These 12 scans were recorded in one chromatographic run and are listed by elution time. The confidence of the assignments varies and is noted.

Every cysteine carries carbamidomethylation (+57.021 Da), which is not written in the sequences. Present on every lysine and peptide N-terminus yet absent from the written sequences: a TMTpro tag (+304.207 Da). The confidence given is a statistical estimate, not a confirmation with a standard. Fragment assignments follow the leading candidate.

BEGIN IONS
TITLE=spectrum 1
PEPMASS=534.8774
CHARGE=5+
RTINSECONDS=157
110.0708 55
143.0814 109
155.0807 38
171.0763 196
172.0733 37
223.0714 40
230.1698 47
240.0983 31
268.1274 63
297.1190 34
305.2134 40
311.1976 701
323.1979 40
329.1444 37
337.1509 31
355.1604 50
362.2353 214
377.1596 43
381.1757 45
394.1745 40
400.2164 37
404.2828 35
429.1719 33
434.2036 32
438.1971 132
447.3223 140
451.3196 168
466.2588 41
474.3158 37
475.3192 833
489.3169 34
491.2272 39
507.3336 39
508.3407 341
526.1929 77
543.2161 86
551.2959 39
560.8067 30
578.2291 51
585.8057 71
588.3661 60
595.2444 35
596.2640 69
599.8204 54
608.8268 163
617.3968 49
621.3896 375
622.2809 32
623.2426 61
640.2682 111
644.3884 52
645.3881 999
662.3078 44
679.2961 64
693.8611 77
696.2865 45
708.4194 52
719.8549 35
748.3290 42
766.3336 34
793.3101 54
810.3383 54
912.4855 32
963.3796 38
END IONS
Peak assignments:
internal P(+15.99)G-28 143.08
internal GP 155.08
internal P(+15.99)G 171.08
internal NG 172.07
internal P(+15.99)GP 268.13
intact tag 305.21
y3^2 311.20
internal PSGS 329.14
internal PP(+15.99)GS 355.16
b1 362.24
internal P(+15.99)GPP(+15.99) 381.18
internal P(+15.99)GSNG 429.17
internal P(+15.99)GPP(+15.99)G 438.20
a2 447.32
y1 451.32
y7-18^2 466.26
b2 475.32
y2 508.34
internal P(+15.99)GSNGN 543.22
y9-18^2 551.30
b3 588.37
y10-18^2 599.82
y10^2 608.83
a4 617.40
y3 621.39
b4 645.39
y12^2 693.86
y4 708.42
Interpretation: GLP(+15.99)GPP(+15.99)GSNGNP(+15.99)GPP(+15.99)GPSGSP(+15.99)GK
ID confidence: 0.30

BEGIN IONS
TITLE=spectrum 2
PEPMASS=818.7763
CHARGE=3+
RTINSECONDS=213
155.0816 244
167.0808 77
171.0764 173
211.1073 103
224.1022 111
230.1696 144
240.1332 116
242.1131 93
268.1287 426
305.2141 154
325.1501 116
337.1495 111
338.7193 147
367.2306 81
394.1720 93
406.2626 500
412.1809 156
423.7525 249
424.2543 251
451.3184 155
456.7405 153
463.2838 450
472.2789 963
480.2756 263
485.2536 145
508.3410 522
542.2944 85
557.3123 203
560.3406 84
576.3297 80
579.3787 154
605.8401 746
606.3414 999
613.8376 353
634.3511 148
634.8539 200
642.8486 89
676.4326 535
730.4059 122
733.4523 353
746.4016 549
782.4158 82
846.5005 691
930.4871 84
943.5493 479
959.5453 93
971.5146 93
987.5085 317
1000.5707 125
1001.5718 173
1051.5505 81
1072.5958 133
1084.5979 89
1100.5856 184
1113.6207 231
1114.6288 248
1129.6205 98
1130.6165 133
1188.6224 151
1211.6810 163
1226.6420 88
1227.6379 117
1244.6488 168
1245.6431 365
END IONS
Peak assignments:
internal GP 155.08
internal GP(+15.99) 171.08
internal PP(+15.99) 211.11
internal GPS-18 224.10
internal GPS 242.11
internal P(+15.99)GP 268.13
intact tag 305.21
internal GPP(+15.99)G 325.15
y4^2 338.72
y5^2 367.23
b1 406.26
internal P(+15.99)GPSG 412.18
y6^2 423.75
y6^2 isotope 424.25
y1 451.32
b2 463.28
y7^2 472.28
y2 508.34
y9^2 557.31
b3 576.33
y3 579.38
y10^2 605.84
y10^2 isotope 606.34
y11^2 634.35
y11^2 isotope 634.85
y4 676.43
y5 733.45
b5 746.40
y6 846.50
b7 930.49
y7 943.55
b8 987.51
y8 1000.57
a9 1072.60
b9 1100.59
y9 1113.62
y9 isotope 1114.63
b11-18 1226.64
b11-18 isotope 1227.64
b11 1244.65
Interpretation: TGP(+15.99)P(+15.99)GPSGISGPP(+15.99)GPP(+15.99)GPAGK
ID confidence: 0.60
Next best: TGPP(+15.99)GP(+15.99)SGISGPP(+15.99)GPP(+15.99)GPAGK (confidence 0.10)

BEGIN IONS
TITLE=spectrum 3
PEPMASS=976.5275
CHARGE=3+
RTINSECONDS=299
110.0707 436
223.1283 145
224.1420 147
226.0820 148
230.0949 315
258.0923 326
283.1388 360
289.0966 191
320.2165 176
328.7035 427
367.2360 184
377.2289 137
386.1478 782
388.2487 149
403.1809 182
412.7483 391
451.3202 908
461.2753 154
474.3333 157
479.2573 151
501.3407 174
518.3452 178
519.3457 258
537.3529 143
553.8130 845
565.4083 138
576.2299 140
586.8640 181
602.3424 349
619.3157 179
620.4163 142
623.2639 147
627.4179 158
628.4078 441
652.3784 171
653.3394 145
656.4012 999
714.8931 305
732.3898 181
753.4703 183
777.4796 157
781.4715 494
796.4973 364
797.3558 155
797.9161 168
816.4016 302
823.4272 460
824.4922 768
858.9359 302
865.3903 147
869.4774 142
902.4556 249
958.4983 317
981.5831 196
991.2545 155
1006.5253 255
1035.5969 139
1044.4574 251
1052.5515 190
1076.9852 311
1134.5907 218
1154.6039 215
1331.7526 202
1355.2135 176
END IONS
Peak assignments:
immonium H 110.07
internal APN 283.14
internal CQ 289.10
b3^2 328.70
b4^2 377.23
internal QPC 386.15
b5^2 412.75
y1 451.32
b6^2 461.28
b2-18 501.34
b2 519.35
b8^2 553.81
b9^2 602.34
a3 628.41
b3 656.40
b11^2 714.89
b4 753.47
a5 796.50
y11^2 797.92
b5 824.49
b13^2 858.94
b7 1035.60
b10 1331.75
Interpretation: TLHPAPNAPQPCQVSSLSERK at M+2
ID confidence: 0.45
Next best: TLHPAPNAPQPCQ(+0.98)VSSLSERK at M+1 (confidence 0.30); TLHPAPNAPQ(+0.98)PCQVSSLSERK at M+1 (confidence 0.10)

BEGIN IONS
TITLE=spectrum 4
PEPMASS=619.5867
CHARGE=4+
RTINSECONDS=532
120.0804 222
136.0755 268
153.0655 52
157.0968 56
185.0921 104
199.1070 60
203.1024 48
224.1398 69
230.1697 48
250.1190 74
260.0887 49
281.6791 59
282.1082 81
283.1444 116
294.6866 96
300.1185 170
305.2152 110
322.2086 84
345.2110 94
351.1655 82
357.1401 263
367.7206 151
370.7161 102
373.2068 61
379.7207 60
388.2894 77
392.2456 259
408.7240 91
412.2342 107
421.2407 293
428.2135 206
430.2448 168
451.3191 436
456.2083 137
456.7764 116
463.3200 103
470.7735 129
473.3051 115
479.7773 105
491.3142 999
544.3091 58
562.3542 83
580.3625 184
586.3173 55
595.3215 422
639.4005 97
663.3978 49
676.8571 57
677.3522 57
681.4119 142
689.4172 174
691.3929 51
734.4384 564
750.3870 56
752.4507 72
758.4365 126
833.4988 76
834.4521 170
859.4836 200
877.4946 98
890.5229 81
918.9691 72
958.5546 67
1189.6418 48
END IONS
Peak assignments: -
Interpretation: unknown

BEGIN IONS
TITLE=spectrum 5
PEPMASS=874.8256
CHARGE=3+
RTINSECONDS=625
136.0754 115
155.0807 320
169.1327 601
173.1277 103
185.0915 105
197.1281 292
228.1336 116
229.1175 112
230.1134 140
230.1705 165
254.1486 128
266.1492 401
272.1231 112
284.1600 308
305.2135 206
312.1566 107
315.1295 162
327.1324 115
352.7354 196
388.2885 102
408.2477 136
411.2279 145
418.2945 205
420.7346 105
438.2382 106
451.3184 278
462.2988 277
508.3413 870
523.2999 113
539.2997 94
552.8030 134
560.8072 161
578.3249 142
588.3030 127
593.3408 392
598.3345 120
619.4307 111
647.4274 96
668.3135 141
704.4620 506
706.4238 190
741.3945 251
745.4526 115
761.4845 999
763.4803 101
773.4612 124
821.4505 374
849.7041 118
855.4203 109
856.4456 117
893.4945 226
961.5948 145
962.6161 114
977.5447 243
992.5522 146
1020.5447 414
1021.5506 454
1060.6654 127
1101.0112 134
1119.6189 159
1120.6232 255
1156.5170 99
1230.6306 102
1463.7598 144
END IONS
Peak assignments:
internal GPV 254.15
internal PVS-18 266.15
internal PVS 284.16
intact tag 305.21
internal DPV 312.16
y4^2 352.74
y1 451.32
y2 508.34
y4 704.46
y5 761.48
y7 961.59
a6 992.55
b6 1020.54
b6 isotope 1021.55
y8 1060.67
b7 1119.62
b7 isotope 1120.62
b8-17 1230.63
b10 1463.76
Interpretation: RMLDAQ(+0.98)VQTDPVSIGPVGK at M+2
ID confidence: 0.50

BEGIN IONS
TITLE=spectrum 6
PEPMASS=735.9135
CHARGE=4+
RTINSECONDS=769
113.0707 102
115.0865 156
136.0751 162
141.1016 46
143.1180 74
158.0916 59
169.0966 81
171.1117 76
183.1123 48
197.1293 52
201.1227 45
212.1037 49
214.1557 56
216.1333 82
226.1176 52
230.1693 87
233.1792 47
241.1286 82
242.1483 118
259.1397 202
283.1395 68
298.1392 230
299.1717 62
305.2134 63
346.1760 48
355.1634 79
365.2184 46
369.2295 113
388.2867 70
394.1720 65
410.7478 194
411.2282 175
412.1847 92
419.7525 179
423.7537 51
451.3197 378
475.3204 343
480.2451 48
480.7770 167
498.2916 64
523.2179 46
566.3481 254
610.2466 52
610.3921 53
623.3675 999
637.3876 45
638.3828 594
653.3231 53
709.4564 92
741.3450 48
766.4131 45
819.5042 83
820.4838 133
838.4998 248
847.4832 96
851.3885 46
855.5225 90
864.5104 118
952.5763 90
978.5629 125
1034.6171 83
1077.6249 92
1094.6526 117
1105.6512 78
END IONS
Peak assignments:
immonium Y 136.08
internal PA-28 141.10
internal GL-28 143.12
internal PA 169.10
internal GL 171.11
internal VT-18 183.11
internal VT 201.12
internal GGP 212.10
internal LQ-28 214.16
internal GPA 226.12
internal LQ 242.15
internal GGPA 283.14
internal PAE 298.14
internal GLQ 299.17
intact tag 305.21
internal GPAE 355.16
y5-18^2 423.75
y1 451.32
b2 475.32
y2 566.35
a3 610.39
y3 623.37
b3 638.38
b5-18 820.48
b5 838.50
y5-17 847.48
y5 864.51
y7 1034.62
y8 1105.65
Interpretation: GIYVTRVSEGGPAEIAGLQIGDK at M+2
ID confidence: 0.90
Mods: only the fixed ones
Bond coverage: 9 of 22
Order taken from the database: G1-I2, V4-T5, R6-I15, G17-L18, Q19-I20

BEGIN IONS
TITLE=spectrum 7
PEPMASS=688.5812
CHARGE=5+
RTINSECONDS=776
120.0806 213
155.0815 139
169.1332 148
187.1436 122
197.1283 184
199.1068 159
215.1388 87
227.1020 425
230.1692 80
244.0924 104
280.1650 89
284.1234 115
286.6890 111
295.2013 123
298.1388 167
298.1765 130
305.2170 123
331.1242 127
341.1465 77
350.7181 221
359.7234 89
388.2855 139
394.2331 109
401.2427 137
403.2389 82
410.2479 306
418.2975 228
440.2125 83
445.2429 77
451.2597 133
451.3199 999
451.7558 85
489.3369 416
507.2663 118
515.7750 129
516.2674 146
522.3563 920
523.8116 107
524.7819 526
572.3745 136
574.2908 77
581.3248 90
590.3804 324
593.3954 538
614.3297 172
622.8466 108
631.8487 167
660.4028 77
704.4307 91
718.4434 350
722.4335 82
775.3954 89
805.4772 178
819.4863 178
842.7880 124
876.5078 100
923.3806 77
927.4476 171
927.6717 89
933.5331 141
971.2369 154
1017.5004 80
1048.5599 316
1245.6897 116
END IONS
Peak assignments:
immonium F 120.08
internal GP 155.08
internal PV-28 169.13
internal IT-28 187.14
internal PV 197.13
internal PE-28 199.11
internal IT 215.14
internal PE 227.10
internal NE 244.09
internal PVT-18 280.17
internal GPE 284.12
internal PEA 298.14
internal PVT 298.18
intact tag 305.22
internal SNE 331.12
internal GGPE 341.15
y5-18^2 401.24
y5^2 410.25
b1 418.30
internal PVTF 445.24
y1 451.32
b2 489.34
y2 522.36
y8^2 523.81
b3-18 572.37
internal PVTFE 574.29
b3 590.38
y3 593.40
y4-18 704.43
b4 718.44
y4 722.43
b5 805.48
y5 819.49
y6 876.51
y7 933.53
b7 1048.56
Interpretation: LATQSNEITIPVTFESRAQ(+0.98)LGGPEAAK at M+1
ID confidence: 0.75
Next best: LATQSNEITIPVTFESRAQLGGPEAAK at M+2 (confidence 0.15)

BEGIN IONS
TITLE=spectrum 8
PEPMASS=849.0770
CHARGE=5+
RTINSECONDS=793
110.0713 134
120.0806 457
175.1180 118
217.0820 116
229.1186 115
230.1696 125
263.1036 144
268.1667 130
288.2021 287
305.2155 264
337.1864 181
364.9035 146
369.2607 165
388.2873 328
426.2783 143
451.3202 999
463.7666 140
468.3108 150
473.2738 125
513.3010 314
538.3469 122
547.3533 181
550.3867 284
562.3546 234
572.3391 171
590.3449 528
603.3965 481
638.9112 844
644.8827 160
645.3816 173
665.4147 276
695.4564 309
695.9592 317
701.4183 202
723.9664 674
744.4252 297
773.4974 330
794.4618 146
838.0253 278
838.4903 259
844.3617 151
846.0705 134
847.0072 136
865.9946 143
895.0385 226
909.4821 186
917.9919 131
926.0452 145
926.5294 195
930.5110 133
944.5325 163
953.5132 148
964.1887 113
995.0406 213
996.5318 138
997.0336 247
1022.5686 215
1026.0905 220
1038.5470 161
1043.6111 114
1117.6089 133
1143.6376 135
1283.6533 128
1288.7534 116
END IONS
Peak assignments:
immonium F 120.08
intact tag 305.22
b1^2 369.26
y1 451.32
b3^2 468.31
y2 550.39
y3 665.41
y4 794.46
y9^2 865.99
y5 909.48
y10^2 930.51
y11^2 995.04
y6 1022.57
y12^2 1038.55
Interpretation: KPTRLAIGVEGGFDLSEEKFELDEDVK at M+3
ID confidence: 0.90
Mods: only the fixed ones
Bond coverage: 12 of 26
Order taken from the database: P2-T3, R4-L15, K19-E21

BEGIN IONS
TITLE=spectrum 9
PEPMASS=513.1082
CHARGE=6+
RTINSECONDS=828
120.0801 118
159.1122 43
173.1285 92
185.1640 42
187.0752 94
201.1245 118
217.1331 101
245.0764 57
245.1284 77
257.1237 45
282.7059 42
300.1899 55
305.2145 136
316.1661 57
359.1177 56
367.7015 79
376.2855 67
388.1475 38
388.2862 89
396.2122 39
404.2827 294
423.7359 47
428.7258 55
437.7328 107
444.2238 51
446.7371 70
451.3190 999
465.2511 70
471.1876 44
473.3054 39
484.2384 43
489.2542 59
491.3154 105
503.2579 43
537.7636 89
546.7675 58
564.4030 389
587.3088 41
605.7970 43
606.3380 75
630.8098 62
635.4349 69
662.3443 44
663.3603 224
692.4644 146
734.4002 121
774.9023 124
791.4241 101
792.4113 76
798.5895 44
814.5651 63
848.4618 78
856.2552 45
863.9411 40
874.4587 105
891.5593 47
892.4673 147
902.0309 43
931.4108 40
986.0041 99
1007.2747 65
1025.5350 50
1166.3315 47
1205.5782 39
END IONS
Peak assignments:
immonium F 120.08
internal SL-28 173.13
internal SL 201.12
internal PF-28 217.13
internal DE 245.08
internal PF 245.13
internal AQG 257.12
y2^2 282.71
internal VSL 300.19
intact tag 305.21
internal PFA 316.17
internal DEN 359.12
a1 376.29
b1 404.28
internal PFAQ 444.22
y1 451.32
b2-18 473.31
b2 491.32
y2 564.40
b3 606.34
y3 635.43
b4 663.36
y4 692.46
b5 734.40
b6 791.42
b7-18 874.46
y6 891.56
b7 892.47
Interpretation: VSN(+0.98)GAGTMSVSLVADENPFAQGALK at M+1
ID confidence: 0.75

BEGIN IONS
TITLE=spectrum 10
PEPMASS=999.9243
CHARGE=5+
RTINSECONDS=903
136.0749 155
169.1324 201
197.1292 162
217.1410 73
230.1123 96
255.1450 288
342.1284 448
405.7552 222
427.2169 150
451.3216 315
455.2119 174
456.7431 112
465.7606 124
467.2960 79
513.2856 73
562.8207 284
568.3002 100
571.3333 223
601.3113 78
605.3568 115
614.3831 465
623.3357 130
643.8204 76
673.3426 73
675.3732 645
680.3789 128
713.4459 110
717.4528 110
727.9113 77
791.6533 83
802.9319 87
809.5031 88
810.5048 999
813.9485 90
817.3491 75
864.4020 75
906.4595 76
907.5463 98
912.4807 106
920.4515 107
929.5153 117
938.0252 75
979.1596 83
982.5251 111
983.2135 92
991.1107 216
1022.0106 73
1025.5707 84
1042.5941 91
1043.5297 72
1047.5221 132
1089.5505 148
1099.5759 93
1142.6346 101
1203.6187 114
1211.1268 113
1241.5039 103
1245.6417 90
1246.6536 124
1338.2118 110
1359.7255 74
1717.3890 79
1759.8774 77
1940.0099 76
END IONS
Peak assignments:
immonium Y 136.07
internal PED 342.13
y4^2 405.76
y1 451.32
internal PEDL 455.21
b5-17^2 456.74
b6-17^2 513.29
b7-17^2 562.82
internal PEDLL 568.30
b7^2 571.33
internal GDK 605.36
y2 614.38
y3 713.45
y4 810.50
b5-17 912.48
b5 929.52
b6-17 1025.57
b6 1042.59
Interpretation: QQN(+0.98)PRLVYVCDPVLGDKWDGEGSMYVPEDLLPVYK at M+2
ID confidence: 0.40
Next best: QQ(+0.98)NPRLVYVCDPVLGDKWDGEGSMYVPEDLLPVYK at M+2 (confidence 0.10); Q(+0.98)QNPRLVYVCDPVLGDKWDGEGSMYVPEDLLPVYK at M+2 (confidence 0.05)

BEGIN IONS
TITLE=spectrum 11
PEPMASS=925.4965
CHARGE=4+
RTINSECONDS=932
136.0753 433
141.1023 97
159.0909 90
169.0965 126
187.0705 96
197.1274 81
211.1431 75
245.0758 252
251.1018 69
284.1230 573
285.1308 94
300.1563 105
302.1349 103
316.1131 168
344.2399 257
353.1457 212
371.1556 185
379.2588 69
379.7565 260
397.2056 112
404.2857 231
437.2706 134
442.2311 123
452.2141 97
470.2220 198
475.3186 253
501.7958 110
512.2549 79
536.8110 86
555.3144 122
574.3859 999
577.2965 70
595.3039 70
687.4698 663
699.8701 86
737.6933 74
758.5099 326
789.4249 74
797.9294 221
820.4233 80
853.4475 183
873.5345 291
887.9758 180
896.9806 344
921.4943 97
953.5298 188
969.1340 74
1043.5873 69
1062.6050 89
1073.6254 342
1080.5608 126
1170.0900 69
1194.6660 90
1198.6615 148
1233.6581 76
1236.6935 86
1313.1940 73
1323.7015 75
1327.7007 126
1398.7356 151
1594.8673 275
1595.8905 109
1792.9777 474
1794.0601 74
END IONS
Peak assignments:
immonium Y 136.08
internal PA-28 141.10
internal PA 169.10
internal AD 187.07
internal PV 197.13
internal LP 211.14
internal DE 245.08
internal YS 251.10
internal PAD 284.12
internal IAD 300.16
internal DSV 302.13
internal ADE 316.11
internal SPAD 371.16
internal PVAE 397.21
b1 404.29
internal PADSV 470.22
b2 475.32
b3 574.39
internal PTPVAE 595.30
b4 687.47
y12^2 699.87
b5 758.51
y14-17^2 789.42
y14^2 797.93
b6 873.53
y16-18^2 887.98
y16^2 896.98
y17^2 953.53
y9-18 1043.59
b8 1073.63
y10 1198.66
b9 1236.69
y24^2 1313.19
b10 1323.70
y11 1327.70
y12 1398.74
y14 1594.87
y16 1792.98
Interpretation: VAVIADEAYSPADSVLPTPVAEHSLELMLLSR at M+1
ID confidence: 0.90
Mods: only the fixed ones
Bond coverage: 15 of 31
Order taken from the database: E7-A8, P11-V15, P17-T18, P19-V20, H23-R32

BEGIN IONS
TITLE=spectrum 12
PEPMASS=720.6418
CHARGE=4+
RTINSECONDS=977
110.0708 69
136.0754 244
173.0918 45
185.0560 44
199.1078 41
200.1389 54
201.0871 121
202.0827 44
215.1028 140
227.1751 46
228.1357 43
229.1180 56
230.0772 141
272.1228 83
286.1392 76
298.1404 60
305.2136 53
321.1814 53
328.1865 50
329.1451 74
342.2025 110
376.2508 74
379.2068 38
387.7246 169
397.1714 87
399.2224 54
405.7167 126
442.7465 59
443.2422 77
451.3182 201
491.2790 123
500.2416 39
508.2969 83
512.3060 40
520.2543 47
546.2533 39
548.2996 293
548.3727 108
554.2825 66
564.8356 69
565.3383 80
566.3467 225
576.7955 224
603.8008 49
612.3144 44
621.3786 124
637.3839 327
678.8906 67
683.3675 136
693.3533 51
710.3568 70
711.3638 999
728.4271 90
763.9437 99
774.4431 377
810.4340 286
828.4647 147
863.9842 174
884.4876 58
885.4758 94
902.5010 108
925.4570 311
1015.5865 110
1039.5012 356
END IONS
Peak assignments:
immonium H 110.07
immonium Y 136.08
internal AE-28 173.09
internal NL-28 200.14
internal AE 201.09
internal DN-28 202.08
internal VD 215.10
internal LL 227.18
internal NL 228.14
internal DL 229.12
internal DN 230.08
internal AEA 272.12
internal AVD 286.14
intact tag 305.21
internal VDL 328.19
internal VDN 329.15
internal DLL 342.20
b1 376.25
y4-17^2 379.21
y4^2 387.72
internal AVDL 399.22
y5-18^2 442.75
y5-17^2 443.24
y1 451.32
b2 491.28
y6^2 508.30
b3 548.30
y7^2 564.84
y7^2 isotope 565.34
y2 566.35
y8^2 621.38
y3 637.38
y9^2 678.89
a4 683.37
b4-18 693.35
b4 711.36
y10^2 728.43
y11^2 763.94
y4 774.44
b5 810.43
y12^2 828.46
y13^2 863.98
y5-18 884.49
y5-17 885.48
y5 902.50
b6 925.46
y6 1015.59
b7 1039.50
Interpretation: ADGYVDNLAEAVDLLLQHADK at M+1
ID confidence: 0.99
Mods: only the fixed ones
Bond coverage: 20 of 20
Order taken from the database: none

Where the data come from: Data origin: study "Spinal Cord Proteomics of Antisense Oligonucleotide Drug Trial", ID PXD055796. The sample comes from Homo sapiens. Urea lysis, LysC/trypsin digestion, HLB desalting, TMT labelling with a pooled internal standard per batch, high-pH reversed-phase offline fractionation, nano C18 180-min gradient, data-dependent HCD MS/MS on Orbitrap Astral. Experimental condition: run type: fraction series; material: spinal cord tissue; extract: high-pH reversed-phase peptide fraction; fraction: 87. Cleaved with trypsin. Measured on Orbitrap Astral (HCD).